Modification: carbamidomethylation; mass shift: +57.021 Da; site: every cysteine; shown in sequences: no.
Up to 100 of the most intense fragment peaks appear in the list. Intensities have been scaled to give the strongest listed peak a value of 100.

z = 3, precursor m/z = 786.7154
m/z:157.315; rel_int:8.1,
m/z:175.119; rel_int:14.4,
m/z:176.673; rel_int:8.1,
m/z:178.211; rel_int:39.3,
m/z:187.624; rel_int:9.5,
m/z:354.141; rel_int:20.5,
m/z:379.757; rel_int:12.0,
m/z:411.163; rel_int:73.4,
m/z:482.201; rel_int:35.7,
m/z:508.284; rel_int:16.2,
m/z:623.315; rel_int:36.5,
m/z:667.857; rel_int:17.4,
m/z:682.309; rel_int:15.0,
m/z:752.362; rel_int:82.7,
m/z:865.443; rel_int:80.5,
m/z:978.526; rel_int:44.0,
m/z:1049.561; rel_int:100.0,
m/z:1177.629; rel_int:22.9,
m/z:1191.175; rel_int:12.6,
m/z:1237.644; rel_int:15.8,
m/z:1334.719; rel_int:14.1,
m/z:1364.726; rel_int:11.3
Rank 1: (pyro)-QNQGAQADQASVQALLEDYVAR
Match probability: 99%
Other possibilities: nothing close
PTMs: cyclisation to pyroglutamate on the N-terminus
Error: -0.2 ppm
Explained intensity: 76%
Protein: Protein hook (LOC113496462, A0A7E5VTM7)
Protein positions: 465-486
Identified fragments: y1 = 175.119 | y4 = 508.284 | y5 = 623.315 | y6 = 752.362 | y7 = 865.443 | y8 = 978.526 | y9 = 1049.561 | y10 = 1177.629 | b3 = 354.141 | b4 = 411.163 | b5 = 482.201

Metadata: Organisms in this study: Spodoptera frugiperda and Trichoplusia ni. Experimental condition: strain: High Five; material: cells; extract: tryptic peptides, high pH reversed-phase prefractionated; method: MaxQuant Andromeda peak list, HCD FTMS. Digestion was done with trypsin. The software merged each recognised isotope cluster into one peak at charge 1.